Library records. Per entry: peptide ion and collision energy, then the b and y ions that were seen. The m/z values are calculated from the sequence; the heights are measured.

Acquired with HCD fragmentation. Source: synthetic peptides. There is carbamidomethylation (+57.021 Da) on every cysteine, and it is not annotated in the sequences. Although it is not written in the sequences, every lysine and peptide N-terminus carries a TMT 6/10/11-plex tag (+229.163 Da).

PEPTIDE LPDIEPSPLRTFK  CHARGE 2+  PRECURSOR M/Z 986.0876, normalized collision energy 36
[343.254, 999] "b1"|[376.276, 679] "y1"|
[1628.921, 609] "y12"|[1174.715, 599] "y8"|
[555.334, 519] "b3"|[814.964, 519] "y12^2+"|
[1416.841, 430] "y10"|[708.924, 380] "y10^2+"|
[797.461, 280] "b5"|[587.861, 250] "y8^2+"|
[1303.757, 110] "y9"|[624.392, 100] "y3"|
[668.418, 100] "b4"|[798.453, 90] "b12^2+"|
[990.630, 60] "y6"|[523.344, 50] "y2"|
[981.545, 40] "b7"|[440.307, 30] "b2"|
[652.382, 30] "y9^2+"|[1077.662, 30] "y7"|
[1531.868, 30] "y11"

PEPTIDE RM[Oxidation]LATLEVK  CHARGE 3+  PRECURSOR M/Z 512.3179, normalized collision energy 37
[475.344, 999] "y2"|[376.276, 969] "y1"|
[604.387, 909] "y3"|[717.471, 300] "y4"|
[530.805, 160] "b7^2+"|[818.518, 150] "y5"|
[409.741, 110] "b5^2+"|[193.639, 90] "b1^2+"|
[466.283, 70] "b6^2+"|[889.556, 60] "y6"|
[359.218, 50] "b4^2+"|[386.271, 50] "b1"|
[1002.640, 50] "y7"|[267.157, 40] "b2^2+"|
[238.176, 30] "y2^2+"|[580.339, 30] "b8^2+"|
[323.699, 20] "b3^2+"|[1060.602, 20] "b7"

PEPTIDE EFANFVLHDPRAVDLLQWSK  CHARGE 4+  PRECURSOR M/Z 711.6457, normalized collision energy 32
[463.308, 999] "y2"|[649.387, 819] "y3"|
[771.454, 490] "y11^2+"|[651.838, 410] "b9^2+"|
[614.323, 370] "b14^3+"|[376.276, 290] "y1"|
[652.018, 290] "b15^3+"|[691.361, 250] "b4"|
[732.399, 250] "b17^3+"|[777.446, 240] "y4"|
[1034.065, 210] "b16^2+"|[977.523, 200] "b15^2+"|
[838.430, 190] "b5"|[689.712, 170] "b16^3+"|
[920.981, 140] "b14^2+"|[937.498, 130] "b6"|
[1302.668, 130] "b9"|[1098.094, 110] "b17^2+"|
[897.497, 80] "y13^2+"|[1050.582, 80] "b7"|
[325.197, 70] "y3^2+"|[954.039, 70] "y14^2+"|
[594.324, 60] "b8^2+"|[389.226, 40] "y4^2+"|
[577.318, 40] "b3"|[506.281, 30] "b2"|
[780.100, 30] "y18^3+"|[1003.614, 30] "y6"|
[232.158, 20] "y2^2+"|[359.213, 20] "b1"|
[598.667, 20] "y13^3+"|[794.425, 20] "b18^3+"|
[890.530, 20] "y5"|[575.981, 10] "b13^3+"|
[828.967, 10] "y12^2+"|[863.467, 10] "b13^2+"

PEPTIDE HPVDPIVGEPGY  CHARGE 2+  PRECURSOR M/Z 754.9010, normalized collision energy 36
[678.377, 999] "b4"|[336.155, 659] "y3"|
[367.229, 589] "b1"|[563.350, 150] "b3"|
[888.514, 140] "b6"|[239.103, 110] "y2"|
[775.430, 100] "b5"|[1173.646, 80] "b9"|
[444.761, 60] "b6^2+"|[987.582, 60] "b7"|
[1044.604, 50] "b8"|[182.081, 40] "y1"|
[464.282, 40] "b2"|[494.295, 30] "b7^2+"|
[522.806, 10] "b8^2+"

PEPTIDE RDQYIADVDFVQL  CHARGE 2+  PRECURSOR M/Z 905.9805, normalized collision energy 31
[653.335, 999] "b9^2+"|[546.288, 450] "b7^2+"|
[726.870, 360] "b10^2+"|[776.404, 150] "b11^2+"|
[1305.664, 120] "b9"|[840.433, 110] "b12^2+"|
[260.160, 80] "y2"|[1091.568, 80] "b7"|
[595.822, 60] "b8^2+"|[501.298, 50] "b2"|
[1452.732, 50] "b10"|[1551.800, 40] "b11"|
[488.774, 30] "b6^2+"|[359.229, 20] "y3"|
[976.541, 20] "b6"|[1190.637, 20] "b8"|
[132.102, 10] "y1"|[386.271, 10] "b1"|
[629.357, 10] "b3"|[792.420, 10] "b4"

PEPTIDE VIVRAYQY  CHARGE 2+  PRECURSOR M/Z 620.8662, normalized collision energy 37
[442.323, 999] "b2"|[912.494, 911] "y7"|
[329.239, 754] "b1"|[541.391, 614] "b3"|
[349.250, 350] "b4^2+"|[530.329, 263] "b7^2+"|
[182.081, 245] "y1"|[799.410, 245] "y6"|
[310.140, 193] "y2"|[466.300, 193] "b6^2+"|
[700.341, 158] "y5"|[384.768, 88] "b5^2+"|
[931.593, 70] "b6"

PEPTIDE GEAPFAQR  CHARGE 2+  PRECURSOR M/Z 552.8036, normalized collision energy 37
[175.119, 999] "y1"|[487.271, 659] "b3"|
[731.393, 500] "b5"|[689.373, 350] "y6"|
[416.234, 300] "b2"|[802.430, 290] "b6"|
[930.488, 230] "b7"|[618.336, 170] "y5"|
[584.324, 110] "b4"|[287.192, 60] "b1"|
[818.416, 60] "y7"|[374.215, 50] "y3"|
[303.178, 30] "y2"

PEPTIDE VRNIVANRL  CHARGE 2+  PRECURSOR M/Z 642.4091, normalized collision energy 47
[329.239, 999] "b1"|[572.352, 687] "y5"|
[356.737, 593] "b4^2+"|[498.811, 593] "b7^2+"|
[406.271, 562] "b5^2+"|[441.790, 531] "b6^2+"|
[485.340, 531] "b2"|[599.383, 500] "b3"|
[712.467, 375] "b4"|[811.535, 343] "b5"|
[799.478, 312] "y7"|[882.572, 312] "b6"|
[288.203, 281] "y2"|[576.862, 281] "b8^2+"|
[685.436, 250] "y6"|[955.580, 187] "y8"|
[473.283, 156] "y4"|[132.102, 125] "y1"